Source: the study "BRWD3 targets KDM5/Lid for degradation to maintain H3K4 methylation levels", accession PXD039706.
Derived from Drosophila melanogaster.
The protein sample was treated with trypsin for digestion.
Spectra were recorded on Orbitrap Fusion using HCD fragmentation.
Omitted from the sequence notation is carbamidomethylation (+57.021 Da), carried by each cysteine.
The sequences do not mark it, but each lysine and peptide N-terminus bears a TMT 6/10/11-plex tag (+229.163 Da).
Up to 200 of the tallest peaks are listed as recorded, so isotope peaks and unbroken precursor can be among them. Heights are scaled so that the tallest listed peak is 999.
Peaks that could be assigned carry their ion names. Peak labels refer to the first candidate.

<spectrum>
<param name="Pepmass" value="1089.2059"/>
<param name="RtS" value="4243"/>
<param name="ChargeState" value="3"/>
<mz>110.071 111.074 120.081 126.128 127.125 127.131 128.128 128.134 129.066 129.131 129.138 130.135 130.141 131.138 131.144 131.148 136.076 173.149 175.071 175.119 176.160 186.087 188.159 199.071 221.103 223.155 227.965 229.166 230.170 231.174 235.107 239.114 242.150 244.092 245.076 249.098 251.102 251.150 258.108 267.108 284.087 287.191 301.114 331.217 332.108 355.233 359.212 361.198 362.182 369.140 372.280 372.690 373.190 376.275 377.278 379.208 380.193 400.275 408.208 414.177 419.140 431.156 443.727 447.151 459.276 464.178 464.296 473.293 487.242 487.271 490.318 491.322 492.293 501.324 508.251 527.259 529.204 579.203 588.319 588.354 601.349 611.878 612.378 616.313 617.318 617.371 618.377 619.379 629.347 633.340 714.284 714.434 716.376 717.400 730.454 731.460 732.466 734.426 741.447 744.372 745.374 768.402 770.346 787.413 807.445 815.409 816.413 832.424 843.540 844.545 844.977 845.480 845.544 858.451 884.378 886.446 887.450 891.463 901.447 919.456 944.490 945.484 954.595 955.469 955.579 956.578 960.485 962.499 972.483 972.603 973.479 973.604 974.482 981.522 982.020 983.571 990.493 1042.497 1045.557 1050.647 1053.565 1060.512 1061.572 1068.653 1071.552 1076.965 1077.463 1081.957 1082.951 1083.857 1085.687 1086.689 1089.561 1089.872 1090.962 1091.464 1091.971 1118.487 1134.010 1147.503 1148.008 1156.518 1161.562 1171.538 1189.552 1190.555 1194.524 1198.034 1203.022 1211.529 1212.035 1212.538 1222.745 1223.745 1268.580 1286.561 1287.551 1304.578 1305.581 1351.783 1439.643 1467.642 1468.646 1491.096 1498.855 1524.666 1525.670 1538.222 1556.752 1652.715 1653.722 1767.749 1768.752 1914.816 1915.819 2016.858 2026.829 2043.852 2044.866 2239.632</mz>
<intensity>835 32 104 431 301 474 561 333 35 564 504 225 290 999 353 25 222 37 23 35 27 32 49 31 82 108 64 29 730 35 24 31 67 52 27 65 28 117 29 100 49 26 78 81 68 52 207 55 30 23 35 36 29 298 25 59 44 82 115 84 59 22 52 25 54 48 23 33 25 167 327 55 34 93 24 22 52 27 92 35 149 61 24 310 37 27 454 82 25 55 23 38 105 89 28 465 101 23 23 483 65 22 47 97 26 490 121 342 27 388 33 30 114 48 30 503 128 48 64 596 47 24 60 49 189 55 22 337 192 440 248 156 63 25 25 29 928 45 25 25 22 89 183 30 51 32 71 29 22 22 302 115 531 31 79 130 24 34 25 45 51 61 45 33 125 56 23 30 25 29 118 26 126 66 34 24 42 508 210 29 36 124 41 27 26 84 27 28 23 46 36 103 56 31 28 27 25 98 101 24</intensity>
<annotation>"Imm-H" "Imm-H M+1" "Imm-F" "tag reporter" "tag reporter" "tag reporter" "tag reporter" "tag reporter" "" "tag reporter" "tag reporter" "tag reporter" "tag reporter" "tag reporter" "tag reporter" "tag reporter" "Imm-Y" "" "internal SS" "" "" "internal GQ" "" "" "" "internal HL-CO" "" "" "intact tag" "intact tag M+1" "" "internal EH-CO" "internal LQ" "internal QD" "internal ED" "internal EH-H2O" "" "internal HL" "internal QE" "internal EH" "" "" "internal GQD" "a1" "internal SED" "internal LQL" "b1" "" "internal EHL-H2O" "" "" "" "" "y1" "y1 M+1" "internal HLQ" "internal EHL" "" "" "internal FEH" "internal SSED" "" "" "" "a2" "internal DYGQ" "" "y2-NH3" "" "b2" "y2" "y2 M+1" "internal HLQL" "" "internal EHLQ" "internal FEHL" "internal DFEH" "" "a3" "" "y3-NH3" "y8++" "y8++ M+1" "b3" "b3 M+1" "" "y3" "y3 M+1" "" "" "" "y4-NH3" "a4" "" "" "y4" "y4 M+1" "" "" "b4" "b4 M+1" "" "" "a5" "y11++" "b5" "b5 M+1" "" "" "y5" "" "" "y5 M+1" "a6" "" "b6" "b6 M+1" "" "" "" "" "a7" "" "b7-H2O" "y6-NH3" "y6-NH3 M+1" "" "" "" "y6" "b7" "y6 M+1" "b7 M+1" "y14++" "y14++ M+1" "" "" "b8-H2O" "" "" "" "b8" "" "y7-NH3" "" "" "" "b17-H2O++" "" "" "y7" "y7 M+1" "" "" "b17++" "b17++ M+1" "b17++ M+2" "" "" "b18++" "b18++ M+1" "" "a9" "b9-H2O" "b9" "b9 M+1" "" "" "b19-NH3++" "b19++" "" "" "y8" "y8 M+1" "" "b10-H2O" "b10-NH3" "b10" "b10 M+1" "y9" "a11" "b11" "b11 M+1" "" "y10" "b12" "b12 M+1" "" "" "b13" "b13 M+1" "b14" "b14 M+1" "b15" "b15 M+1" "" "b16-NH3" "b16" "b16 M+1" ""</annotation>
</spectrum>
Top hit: EQEQAASSEDYGQDFEHLQLLQNK (prob. 0.99)
Modified residues: only the fixed ones | Chemical formula: C135[13C]8H219N35[15N]2O50 | Error: +0.6 ppm | Explained intensity: 76% | Bond coverage: 23 of 23 | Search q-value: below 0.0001 | Measured neutral mass: 3264.596 Da